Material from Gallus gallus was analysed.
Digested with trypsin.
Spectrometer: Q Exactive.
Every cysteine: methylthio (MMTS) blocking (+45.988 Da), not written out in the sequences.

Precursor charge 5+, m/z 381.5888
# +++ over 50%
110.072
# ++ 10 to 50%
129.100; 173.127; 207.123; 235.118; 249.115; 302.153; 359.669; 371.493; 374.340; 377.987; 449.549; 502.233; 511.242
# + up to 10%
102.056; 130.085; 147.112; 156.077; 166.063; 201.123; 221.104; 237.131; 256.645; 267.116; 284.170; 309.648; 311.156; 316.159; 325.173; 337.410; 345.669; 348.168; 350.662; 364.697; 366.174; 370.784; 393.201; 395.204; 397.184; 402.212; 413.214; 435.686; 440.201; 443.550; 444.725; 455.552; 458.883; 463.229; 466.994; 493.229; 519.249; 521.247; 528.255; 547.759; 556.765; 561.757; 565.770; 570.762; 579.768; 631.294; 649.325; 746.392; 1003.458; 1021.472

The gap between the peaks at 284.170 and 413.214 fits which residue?
Measured gap 129.044 versus residue mass 129.043: a match to glutamate (E).

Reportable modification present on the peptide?
No.

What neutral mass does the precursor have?
The calculation (m/z − 1.00728) × 5 returns 1902.908 Da.

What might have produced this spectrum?
EERPHSLGDHPHVEHK
Posterior probability: 0.99

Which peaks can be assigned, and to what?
{"y1 +K": 147.112, "y2 +H": 284.170, "y3 +E": 413.214, "y4++ +V": 256.645, "y5++ +H": 325.173, "y6 +P": 746.392, "y9++ +GDH": 528.255, "b9": 1021.472, "b9++": 511.242, "b10++ +H": 579.768, "y1-NH3": 130.085, "y3-H2O": 395.204, "y6-H2O++": 364.697, "y9-H2O++": 519.249, "b3-H2O": 397.184, "b5-H2O": 631.294, "b6-H2O++": 359.669, "b8-H2O++": 444.725, "b9-H2O": 1003.458, "b9-H2O++": 502.233, "b10-H2O++": 570.762, "a1": 102.056, "parent-H2O^5": 377.987, "int SL-CO": 173.127, "int SL": 201.123, "int PH-CO": 207.123, "int PH": 235.118, "int HVE-H2O": 348.168, "int HVE": 366.174, "int PHVE": 463.229, "immonium H": 110.072}

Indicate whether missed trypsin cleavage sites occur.
No.

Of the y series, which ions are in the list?
y1, y2, y3, y4, y5, y6 and y9.

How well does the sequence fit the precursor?
The theoretical m/z is 381.5890, which gives an error of -0.5 ppm.

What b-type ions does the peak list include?
b9 and b10.